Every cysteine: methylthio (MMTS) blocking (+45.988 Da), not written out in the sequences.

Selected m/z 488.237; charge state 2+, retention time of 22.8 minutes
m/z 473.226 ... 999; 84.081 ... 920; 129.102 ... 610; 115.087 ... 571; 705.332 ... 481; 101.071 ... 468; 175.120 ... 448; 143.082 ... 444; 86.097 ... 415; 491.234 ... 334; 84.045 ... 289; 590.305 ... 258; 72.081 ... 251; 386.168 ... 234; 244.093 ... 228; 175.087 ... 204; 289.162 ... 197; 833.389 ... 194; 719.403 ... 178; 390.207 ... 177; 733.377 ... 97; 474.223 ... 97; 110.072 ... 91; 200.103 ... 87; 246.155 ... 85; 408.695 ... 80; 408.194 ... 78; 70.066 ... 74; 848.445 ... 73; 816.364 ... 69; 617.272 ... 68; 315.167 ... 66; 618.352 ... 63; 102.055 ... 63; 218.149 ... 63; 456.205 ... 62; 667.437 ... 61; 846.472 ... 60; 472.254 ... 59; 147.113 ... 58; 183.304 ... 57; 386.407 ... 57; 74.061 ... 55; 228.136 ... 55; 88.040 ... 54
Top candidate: AAQDVW[Oxidation]NR [0.90]
Molecular formula: C41H62N14O14 | Explained intensity: 57% | Neutral mass: 974.459 Da
Fragment annotation: 473.226 -> y3-H2O, 115.087 -> a2, 705.332 -> y5, 101.071 -> imm Q, 175.120 -> y1, 143.082 -> b2, 491.234 -> y3, 84.045 -> imm Q-NH3, 590.305 -> y4, 72.081 -> imm V, 386.168 -> b4, 289.162 -> y2, 833.389 -> y6, 408.695 -> y6-H2O^2 M+1, 408.194 -> y6-H2O^2, 816.364 -> y6-NH3, 88.040 -> imm D

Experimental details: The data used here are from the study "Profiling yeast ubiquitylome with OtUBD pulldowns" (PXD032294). Origin (species): Saccharomyces cerevisiae. Sample details: material: whole cell lysate, affinity pulldown eluate; medium: YPD; time: mid-exponential phase. Enzymatic digestion was performed using trypsin. Instrument: Q Exactive.